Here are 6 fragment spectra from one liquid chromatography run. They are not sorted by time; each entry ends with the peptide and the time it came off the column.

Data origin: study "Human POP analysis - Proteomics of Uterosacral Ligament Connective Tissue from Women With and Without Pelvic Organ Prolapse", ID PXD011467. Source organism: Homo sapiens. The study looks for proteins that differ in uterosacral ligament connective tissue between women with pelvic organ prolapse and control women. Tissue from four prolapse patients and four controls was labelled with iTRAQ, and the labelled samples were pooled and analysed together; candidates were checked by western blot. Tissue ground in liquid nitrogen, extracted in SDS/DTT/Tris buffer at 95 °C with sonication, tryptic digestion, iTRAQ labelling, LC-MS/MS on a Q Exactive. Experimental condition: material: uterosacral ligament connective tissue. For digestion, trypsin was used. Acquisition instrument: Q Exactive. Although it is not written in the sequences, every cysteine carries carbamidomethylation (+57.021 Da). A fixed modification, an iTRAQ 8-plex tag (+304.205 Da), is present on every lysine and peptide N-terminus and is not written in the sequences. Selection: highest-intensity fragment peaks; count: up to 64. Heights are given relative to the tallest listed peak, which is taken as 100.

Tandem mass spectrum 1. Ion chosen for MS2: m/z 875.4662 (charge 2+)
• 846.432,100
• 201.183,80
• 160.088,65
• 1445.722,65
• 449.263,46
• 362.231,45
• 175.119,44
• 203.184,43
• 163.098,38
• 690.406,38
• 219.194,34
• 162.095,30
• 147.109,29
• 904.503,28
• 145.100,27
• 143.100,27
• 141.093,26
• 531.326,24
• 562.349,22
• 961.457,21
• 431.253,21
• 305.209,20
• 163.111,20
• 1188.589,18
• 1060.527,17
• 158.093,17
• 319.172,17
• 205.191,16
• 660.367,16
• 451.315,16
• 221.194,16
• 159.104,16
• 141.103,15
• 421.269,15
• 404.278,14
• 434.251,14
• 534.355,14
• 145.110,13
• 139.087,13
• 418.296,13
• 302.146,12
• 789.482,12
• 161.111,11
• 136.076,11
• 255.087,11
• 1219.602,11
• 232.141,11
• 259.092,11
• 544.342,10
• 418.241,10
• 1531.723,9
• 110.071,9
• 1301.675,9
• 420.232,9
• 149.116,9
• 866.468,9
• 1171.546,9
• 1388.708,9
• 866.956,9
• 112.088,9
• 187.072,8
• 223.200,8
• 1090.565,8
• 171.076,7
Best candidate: GSIQVDGEELVSGR - confident
Assigned peaks:
• 846.432,100 [y8]
• 201.183,80 [?]
• 160.088,65 [?]
• 1445.722,65 [?]
• 449.263,46 [b2]
• 362.231,45 [b1]
• 175.119,44 [y1]
• 203.184,43 [?]
• 163.098,38 [?]
• 690.406,38 [b4]
• 219.194,34 [?]
• 162.095,30 [?]
• 147.109,29 [?]
• 904.503,28 [b6]
• 145.100,27 [?]
• 143.100,27 [?]
• 141.093,26 [?]
• 531.326,24 [y5]
• 562.349,22 [b3]
• 961.457,21 [y9]
• 431.253,21 [b2-H2O]
• 305.209,20 [?]
• 163.111,20 [?]
• 1188.589,18 [y11]
• 1060.527,17 [y10]
• 158.093,17 [y1-NH3]
• 319.172,17 [y3]
• 205.191,16 [?]
• 660.367,16 [y6]
• 451.315,16 [?]
• 221.194,16 [?]
• 159.104,16 [?]
• 141.103,15 [?]
• 421.269,15 [a2]
• 404.278,14 [?]
• 434.251,14 [?]
• 534.355,14 [a3]
• 145.110,13 [?]
• 139.087,13 [?]
• 418.296,13 [?]
• 302.146,12 [y3-NH3]
• 789.482,12 [b5]
• 161.111,11 [?]
• 136.076,11 [?]
• 255.087,11 [?]
• 1219.602,11 [b9]
• 232.141,11 [y2]
• 259.092,11 [int(EE)]
• 544.342,10 [b3-H2O]
• 418.241,10 [y4]
• 1531.723,9 [?]
• 110.071,9 [?]
• 1301.675,9 [y12]
• 420.232,9 [?]
• 149.116,9 [?]
• 866.468,9 [precursor-H2O++]
• 1171.546,9 [y11-NH3]
• 1388.708,9 [y13]
• 866.956,9 [precursor-NH3++]
• 112.088,9 [imm(R-NH3)]
• 187.072,8 [int(GE)]
• 223.200,8 [?]
• 1090.565,8 [b8]
• 171.076,7 [?]
tR = 46.1 min

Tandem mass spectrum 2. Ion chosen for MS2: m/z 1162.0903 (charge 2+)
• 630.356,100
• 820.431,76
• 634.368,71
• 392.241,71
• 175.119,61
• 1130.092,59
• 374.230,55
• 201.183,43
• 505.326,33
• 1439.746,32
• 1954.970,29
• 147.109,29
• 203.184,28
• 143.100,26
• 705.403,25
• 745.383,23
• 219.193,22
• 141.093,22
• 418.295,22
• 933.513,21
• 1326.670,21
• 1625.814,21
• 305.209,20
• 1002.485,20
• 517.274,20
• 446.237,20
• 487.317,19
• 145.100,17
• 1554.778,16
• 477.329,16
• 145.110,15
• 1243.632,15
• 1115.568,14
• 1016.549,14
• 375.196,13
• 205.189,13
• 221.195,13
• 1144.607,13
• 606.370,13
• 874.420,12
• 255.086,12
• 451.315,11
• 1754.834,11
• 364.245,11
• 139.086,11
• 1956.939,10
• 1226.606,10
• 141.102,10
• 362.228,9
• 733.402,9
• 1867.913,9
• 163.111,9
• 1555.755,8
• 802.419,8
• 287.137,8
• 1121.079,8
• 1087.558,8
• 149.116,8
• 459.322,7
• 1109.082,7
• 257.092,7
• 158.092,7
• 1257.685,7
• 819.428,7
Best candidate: SLEADLM[+15.9949]QLQEDLAAAER - confident
Assigned peaks:
• 630.356,100 [y6]
• 820.431,76 [b5]
• 634.368,71 [b3]
• 392.241,71 [b1]
• 175.119,61 [y1]
• 1130.092,59 [precursor-CH4SO++]
• 374.230,55 [?]
• 201.183,43 [?]
• 505.326,33 [b2]
• 1439.746,32 [y13-CH4SO]
• 1954.970,29 [?]
• 147.109,29 [?]
• 203.184,28 [?]
• 143.100,26 [?]
• 705.403,25 [b4]
• 745.383,23 [y7]
• 219.193,22 [?]
• 141.093,22 [?]
• 418.295,22 [?]
• 933.513,21 [b6]
• 1326.670,21 [?]
• 1625.814,21 [y15-CH4SO]
• 305.209,20 [cleaved tag]
• 1002.485,20 [y9]
• 517.274,20 [y5]
• 446.237,20 [y4]
• 487.317,19 [b2-H2O]
• 145.100,17 [?]
• 1554.778,16 [y14-CH4SO]
• 477.329,16 [a2]
• 145.110,15 [?]
• 1243.632,15 [y11]
• 1115.568,14 [y10]
• 1016.549,14 [b7-CH4SO]
• 375.196,13 [y3]
• 205.189,13 [?]
• 221.195,13 [?]
• 1144.607,13 [b8-CH4SO]
• 606.370,13 [a3]
• 874.420,12 [y8]
• 255.086,12 [?]
• 451.315,11 [?]
• 1754.834,11 [?]
• 364.245,11 [a1]
• 139.086,11 [?]
• 1956.939,10 [?]
• 1226.606,10 [y11-NH3]
• 141.102,10 [?]
• 362.228,9 [?]
• 733.402,9 [?]
• 1867.913,9 [?]
• 163.111,9 [?]
• 1555.755,8 [?]
• 802.419,8 [b5-H2O]
• 287.137,8 [y2-NH3]
• 1121.079,8 [?]
• 1087.558,8 [?]
• 149.116,8 [?]
• 459.322,7 [?]
• 1109.082,7 [?]
• 257.092,7 [?]
• 158.092,7 [y1-NH3]
• 1257.685,7 [?]
• 819.428,7 [?]
tR = 88.8 min

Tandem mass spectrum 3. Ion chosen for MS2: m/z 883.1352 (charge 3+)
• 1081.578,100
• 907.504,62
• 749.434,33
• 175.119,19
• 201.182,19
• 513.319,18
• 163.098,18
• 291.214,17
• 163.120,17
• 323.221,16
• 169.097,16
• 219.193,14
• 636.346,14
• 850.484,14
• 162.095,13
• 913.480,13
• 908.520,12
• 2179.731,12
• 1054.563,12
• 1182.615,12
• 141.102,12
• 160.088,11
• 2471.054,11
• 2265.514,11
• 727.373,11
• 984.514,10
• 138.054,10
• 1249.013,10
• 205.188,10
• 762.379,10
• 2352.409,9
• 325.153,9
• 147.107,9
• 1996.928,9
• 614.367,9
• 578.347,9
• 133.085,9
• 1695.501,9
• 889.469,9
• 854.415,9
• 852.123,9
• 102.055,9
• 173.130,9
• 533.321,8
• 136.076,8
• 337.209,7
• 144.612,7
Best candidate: TETITGFQVDAVPANGQTPIQR - confident
Assigned peaks:
• 1081.578,100 [y10]
• 907.504,62 [b6]
• 749.434,33 [b4]
• 175.119,19 [y1]
• 201.182,19 [?]
• 513.319,18 [y4]
• 163.098,18 [?]
• 291.214,17 [?]
• 163.120,17 [?]
• 323.221,16 [?]
• 169.097,16 [int(PA)]
• 219.193,14 [?]
• 636.346,14 [b3]
• 850.484,14 [b5]
• 162.095,13 [?]
• 913.480,13 [y8]
• 908.520,12 [?]
• 2179.731,12 [?]
• 1054.563,12 [b7]
• 1182.615,12 [b8]
• 141.102,12 [int(PA-CO)]
• 160.088,11 [?]
• 2471.054,11 [?]
• 2265.514,11 [?]
• 727.373,11 [?]
• 984.514,10 [y9]
• 138.054,10 [?]
• 1249.013,10 [?]
• 205.188,10 [?]
• 762.379,10 [?]
• 2352.409,9 [?]
• 325.153,9 [?]
• 147.107,9 [?]
• 1996.928,9 [?]
• 614.367,9 [y5]
• 578.347,9 [?]
• 133.085,9 [?]
• 1695.501,9 [?]
• 889.469,9 [?]
• 854.415,9 [?]
• 852.123,9 [?]
• 102.055,9 [imm(E)]
• 173.130,9 [?]
• 533.321,8 [?]
• 136.076,8 [?]
• 337.209,7 [?]
• 144.612,7 [?]
tR = 59.5 min

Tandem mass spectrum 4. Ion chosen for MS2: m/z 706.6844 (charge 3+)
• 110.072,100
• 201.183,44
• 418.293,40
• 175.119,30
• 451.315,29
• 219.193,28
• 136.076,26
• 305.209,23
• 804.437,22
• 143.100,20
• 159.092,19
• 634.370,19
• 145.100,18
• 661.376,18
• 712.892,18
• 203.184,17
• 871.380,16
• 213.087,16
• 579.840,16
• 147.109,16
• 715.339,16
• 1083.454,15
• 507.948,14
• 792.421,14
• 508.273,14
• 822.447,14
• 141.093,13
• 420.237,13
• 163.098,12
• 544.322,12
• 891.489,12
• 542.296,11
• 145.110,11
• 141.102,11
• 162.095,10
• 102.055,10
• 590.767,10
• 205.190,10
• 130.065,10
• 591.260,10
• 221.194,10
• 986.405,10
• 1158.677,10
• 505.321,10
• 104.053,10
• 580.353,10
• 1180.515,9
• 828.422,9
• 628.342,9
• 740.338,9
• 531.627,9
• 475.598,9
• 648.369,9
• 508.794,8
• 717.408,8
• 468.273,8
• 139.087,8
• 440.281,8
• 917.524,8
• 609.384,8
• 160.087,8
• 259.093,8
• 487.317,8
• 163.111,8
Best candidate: INEMVHFDLPGQEER - fairly confident
Assigned peaks:
• 110.072,100 [imm(H)]
• 201.183,44 [?]
• 418.293,40 [b1]
• 175.119,30 [y1]
• 451.315,29 [?]
• 219.193,28 [?]
• 136.076,26 [?]
• 305.209,23 [?]
• 804.437,22 [?]
• 143.100,20 [?]
• 159.092,19 [?]
• 634.370,19 [?]
• 145.100,18 [?]
• 661.376,18 [b3]
• 712.892,18 [?]
• 203.184,17 [?]
• 871.380,16 [?]
• 213.087,16 [?]
• 579.840,16 [?]
• 147.109,16 [?]
• 715.339,16 [y6]
• 1083.454,15 [?]
• 507.948,14 [?]
• 792.421,14 [b4]
• 508.273,14 [?]
• 822.447,14 [?]
• 141.093,13 [?]
• 420.237,13 [?]
• 163.098,12 [?]
• 544.322,12 [?]
• 891.489,12 [b5]
• 542.296,11 [?]
• 145.110,11 [?]
• 141.102,11 [?]
• 162.095,10 [?]
• 102.055,10 [imm(E)]
• 590.767,10 [?]
• 205.190,10 [?]
• 130.065,10 [?]
• 591.260,10 [?]
• 221.194,10 [?]
• 986.405,10 [?]
• 1158.677,10 [?]
• 505.321,10 [?]
• 104.053,10 [imm(M)]
• 580.353,10 [?]
• 1180.515,9 [?]
• 828.422,9 [y7]
• 628.342,9 [?]
• 740.338,9 [?]
• 531.627,9 [?]
• 475.598,9 [?]
• 648.369,9 [?]
• 508.794,8 [?]
• 717.408,8 [?]
• 468.273,8 [?]
• 139.087,8 [?]
• 440.281,8 [?]
• 917.524,8 [?]
• 609.384,8 [?]
• 160.087,8 [?]
• 259.093,8 [?]
• 487.317,8 [?]
• 163.111,8 [?]
Apparently also in the isolation window: ISETSLPPDMYECLR, 3+, precursor 705.68. Ions: b3 634.370, y5 740.338, b5 822.447, y6 871.380, y7 986.405, y8 1083.454, y9 1180.515
tR = 58.3 min

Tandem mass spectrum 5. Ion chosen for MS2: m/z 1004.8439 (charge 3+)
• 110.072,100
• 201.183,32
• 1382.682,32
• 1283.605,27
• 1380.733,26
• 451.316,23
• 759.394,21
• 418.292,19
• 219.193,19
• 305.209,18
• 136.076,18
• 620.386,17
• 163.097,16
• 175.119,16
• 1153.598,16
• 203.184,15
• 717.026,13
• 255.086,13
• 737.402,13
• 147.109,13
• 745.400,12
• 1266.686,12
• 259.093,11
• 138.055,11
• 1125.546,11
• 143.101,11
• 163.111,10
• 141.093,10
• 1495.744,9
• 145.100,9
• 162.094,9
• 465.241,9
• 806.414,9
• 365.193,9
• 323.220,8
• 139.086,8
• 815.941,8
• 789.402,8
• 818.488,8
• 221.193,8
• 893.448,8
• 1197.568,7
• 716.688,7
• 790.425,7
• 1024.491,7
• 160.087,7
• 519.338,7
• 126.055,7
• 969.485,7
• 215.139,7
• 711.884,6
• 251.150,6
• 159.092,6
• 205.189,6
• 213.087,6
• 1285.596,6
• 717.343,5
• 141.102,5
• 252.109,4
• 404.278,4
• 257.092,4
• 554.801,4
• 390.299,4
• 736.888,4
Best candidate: LTTPTYGDLNHLVSATMSGVTTCLR - confident
Assigned peaks:
• 110.072,100 [imm(H)]
• 201.183,32 [?]
• 1382.682,32 [y13]
• 1283.605,27 [y12]
• 1380.733,26 [b10]
• 451.316,23 [?]
• 759.394,21 [b11++]
• 418.292,19 [b1]
• 219.193,19 [?]
• 305.209,18 [cleaved tag]
• 136.076,18 [imm(Y)]
• 620.386,17 [b3]
• 163.097,16 [?]
• 175.119,16 [y1]
• 1153.598,16 [b8]
• 203.184,15 [?]
• 717.026,13 [?]
• 255.086,13 [?]
• 737.402,13 [?]
• 147.109,13 [?]
• 745.400,12 [?]
• 1266.686,12 [b9]
• 259.093,11 [?]
• 138.055,11 [?]
• 1125.546,11 [y10]
• 143.101,11 [?]
• 163.111,10 [?]
• 141.093,10 [?]
• 1495.744,9 [y14]
• 145.100,9 [?]
• 162.094,9 [?]
• 465.241,9 [?]
• 806.414,9 [y7]
• 365.193,9 [int(LNH)]
• 323.220,8 [?]
• 139.086,8 [?]
• 815.941,8 [b12++]
• 789.402,8 [y7-NH3]
• 818.488,8 [b5]
• 221.193,8 [?]
• 893.448,8 [y8]
• 1197.568,7 [?]
• 716.688,7 [?]
• 790.425,7 [?]
• 1024.491,7 [y9]
• 160.087,7 [?]
• 519.338,7 [b2]
• 126.055,7 [?]
• 969.485,7 [?]
• 215.139,7 [?]
• 711.884,6 [?]
• 251.150,6 [int(HL)]
• 159.092,6 [?]
• 205.189,6 [?]
• 213.087,6 [?]
• 1285.596,6 [?]
• 717.343,5 [?]
• 141.102,5 [?]
• 252.109,4 [int(NH)]
• 404.278,4 [?]
• 257.092,4 [?]
• 554.801,4 [?]
• 390.299,4 [a1]
• 736.888,4 [?]
tR = 81.1 min

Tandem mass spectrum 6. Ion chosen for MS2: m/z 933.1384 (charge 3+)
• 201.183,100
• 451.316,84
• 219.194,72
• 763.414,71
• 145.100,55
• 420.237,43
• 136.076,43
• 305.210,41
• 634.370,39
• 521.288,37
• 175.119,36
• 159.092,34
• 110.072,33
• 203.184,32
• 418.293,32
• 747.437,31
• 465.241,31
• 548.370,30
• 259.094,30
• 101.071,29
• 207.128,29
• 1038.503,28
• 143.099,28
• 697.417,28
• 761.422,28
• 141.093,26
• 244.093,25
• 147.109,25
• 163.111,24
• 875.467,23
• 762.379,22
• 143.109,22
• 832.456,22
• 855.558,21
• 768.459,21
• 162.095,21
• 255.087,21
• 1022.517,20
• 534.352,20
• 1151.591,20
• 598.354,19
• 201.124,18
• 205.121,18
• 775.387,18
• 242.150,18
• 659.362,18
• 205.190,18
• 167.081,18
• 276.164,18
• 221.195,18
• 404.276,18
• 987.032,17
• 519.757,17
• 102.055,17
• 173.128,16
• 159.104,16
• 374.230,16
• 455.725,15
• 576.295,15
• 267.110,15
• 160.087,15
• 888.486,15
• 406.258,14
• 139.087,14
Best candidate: TDLEM[+15.9949]QIESLNEELAYM[+15.9949]K - confident
Assigned peaks:
• 201.183,100 [?]
• 451.316,84 [y1]
• 219.194,72 [?]
• 763.414,71 [b4]
• 145.100,55 [?]
• 420.237,43 [?]
• 136.076,43 [imm(Y)]
• 305.210,41 [cleaved tag]
• 634.370,39 [b3]
• 521.288,37 [b2]
• 175.119,36 [?]
• 159.092,34 [?]
• 110.072,33 [?]
• 203.184,32 [?]
• 418.293,32 [?]
• 747.437,31 [?]
• 465.241,31 [?]
• 548.370,30 [?]
• 259.094,30 [?]
• 101.071,29 [imm(Q)]
• 207.128,29 [?]
• 1038.503,28 [b6]
• 143.099,28 [?]
• 697.417,28 [y3-CH4SO]
• 761.422,28 [y3]
• 141.093,26 [?]
• 244.093,25 [?]
• 147.109,25 [?]
• 163.111,24 [?]
• 875.467,23 [?]
• 762.379,22 [?]
• 143.109,22 [?]
• 832.456,22 [y4]
• 855.558,21 [?]
• 768.459,21 [y4-CH4SO]
• 162.095,21 [?]
• 255.087,21 [?]
• 1022.517,20 [?]
• 534.352,20 [y2-CH4SO]
• 1151.591,20 [b7]
• 598.354,19 [y2]
• 201.124,18 [?]
• 205.121,18 [?]
• 775.387,18 [?]
• 242.150,18 [?]
• 659.362,18 [?]
• 205.190,18 [?]
• 167.081,18 [?]
• 276.164,18 [?]
• 221.195,18 [?]
• 404.276,18 [?]
• 987.032,17 [?]
• 519.757,17 [?]
• 102.055,17 [imm(E)]
• 173.128,16 [?]
• 159.104,16 [?]
• 374.230,16 [?]
• 455.725,15 [?]
• 576.295,15 [?]
• 267.110,15 [?]
• 160.087,15 [?]
• 888.486,15 [?]
• 406.258,14 [b1]
• 139.087,14 [?]
tR = 72.5 min